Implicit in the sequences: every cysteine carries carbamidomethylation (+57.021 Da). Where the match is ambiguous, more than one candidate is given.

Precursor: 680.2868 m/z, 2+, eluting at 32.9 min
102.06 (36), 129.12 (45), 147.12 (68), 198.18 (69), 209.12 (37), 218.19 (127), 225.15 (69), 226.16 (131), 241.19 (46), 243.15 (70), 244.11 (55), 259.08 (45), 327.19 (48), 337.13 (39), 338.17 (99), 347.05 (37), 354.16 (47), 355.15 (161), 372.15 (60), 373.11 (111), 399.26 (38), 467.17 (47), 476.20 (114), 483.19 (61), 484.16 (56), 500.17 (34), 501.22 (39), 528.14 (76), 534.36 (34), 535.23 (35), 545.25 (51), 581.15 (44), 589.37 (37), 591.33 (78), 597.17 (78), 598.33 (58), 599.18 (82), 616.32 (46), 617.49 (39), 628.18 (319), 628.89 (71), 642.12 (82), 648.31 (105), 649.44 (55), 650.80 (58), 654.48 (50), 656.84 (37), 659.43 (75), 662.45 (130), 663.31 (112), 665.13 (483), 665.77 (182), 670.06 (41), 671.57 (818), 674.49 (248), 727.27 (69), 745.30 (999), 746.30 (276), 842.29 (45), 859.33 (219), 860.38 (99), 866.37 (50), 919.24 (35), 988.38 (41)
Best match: QNEENPGDEEAK
Confidence: 0.99
Molecular formula: C53H82N16O26; Matched intensity: 58%; Backbone bonds with an ion: 11 of 11; Residues the ladder does not order: none
Peak assignments: 129.12 y1-H2O+, 147.12 y1+, 218.19 y2+, 225.15 b2-H2O+, 226.16 b2-NH3+, 243.15 b2+, 347.05 y3+, 354.16 b3-H2O+, 355.15 b3-NH3+, 372.15 b3+, 373.11 y7++, 476.20 y4+, 483.19 b4-H2O+, 501.22 b4+, 591.33 y5+, 597.17 b5-H2O+, 616.32 y11++, 648.31 y6+, 649.44 y6+ iso1, 671.57 prec-H2O++, 727.27 y7-H2O+, 745.30 y7+, 746.30 y7+ iso1, 842.29 y8-NH3+, 859.33 y8+, 860.38 y8+ iso1, 866.37 b8-H2O+, 988.38 y9+

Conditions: Enzymatic digestion was performed using trypsin. Fragmentation by HCD. The fragment scans are low resolution (about ±0.5 m/z).